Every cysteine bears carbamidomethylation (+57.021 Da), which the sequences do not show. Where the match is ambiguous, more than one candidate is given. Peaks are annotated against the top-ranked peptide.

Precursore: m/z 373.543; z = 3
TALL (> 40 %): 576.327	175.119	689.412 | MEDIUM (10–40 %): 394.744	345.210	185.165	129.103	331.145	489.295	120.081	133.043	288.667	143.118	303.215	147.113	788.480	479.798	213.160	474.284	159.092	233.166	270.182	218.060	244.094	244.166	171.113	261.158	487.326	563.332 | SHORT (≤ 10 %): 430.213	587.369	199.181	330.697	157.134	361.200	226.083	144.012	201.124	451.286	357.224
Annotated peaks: y4+ = 576.327; y1+ = 175.119; y5+ = 689.412; y6++ = 394.744; y5++ = 345.210; int. LV-CO = 185.165; b3+ = 331.145; y3+ = 489.295; a1+ = 133.043; y4++ = 288.667; int. GL-CO = 143.118; y2+ = 303.215; y6+ = 788.480; y8++ = 479.798; int. LV = 213.160; W immonium = 159.092; int. GLV = 270.182; b2+ = 218.060; int. GL = 171.113; b4+ = 430.213; int. LS = 201.124; y7++ = 451.286
Best hit: CGLVLSWKR
Confidence: 99%
Modified residues: only the fixed ones
Monoisotopic mass: 1117.6066 Da
Share of listed intensity explained: 72%
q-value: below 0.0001
From protein: RNA-binding protein 25 (Rbm25, B2RY56)

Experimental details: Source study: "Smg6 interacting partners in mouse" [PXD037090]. Organism of origin: Mus musculus. Experimental condition: material: chromatoid body from testis; genotype: control (Smg6 floxed, Ngn3-Cre negative); extract: DDX4 immunoprecipitation (chromatoid body isolation). The digest was prepared with trypsin. Spectra were recorded on LTQ Orbitrap Elite using HCD fragmentation.